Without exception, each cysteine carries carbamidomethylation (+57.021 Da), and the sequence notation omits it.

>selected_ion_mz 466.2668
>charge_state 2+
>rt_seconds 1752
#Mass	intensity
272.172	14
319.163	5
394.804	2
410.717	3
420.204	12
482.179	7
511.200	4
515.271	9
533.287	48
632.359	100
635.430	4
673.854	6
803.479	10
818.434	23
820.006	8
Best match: LWVLTGDK (prob. 99%)
Precursor error: +1.7 ppm; Explained intensity: 83%; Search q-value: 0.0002; Precursor neutral mass: 930.519 Da
Fragment matches: 319.16 -> y3+, 420.20 -> y4+, 533.29 -> y5+, 632.36 -> y6+, 818.43 -> y7+, 515.27 -> y5-H2O+, 272.17 -> a2+

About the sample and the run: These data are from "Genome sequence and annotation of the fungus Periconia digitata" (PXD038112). This sample is of Periconia digitata origin. Sample conditions: strain: Y3 (CNCM I-4278); material: mycelium. Digestion: trypsin. Instrument of acquisition: timsTOF Pro.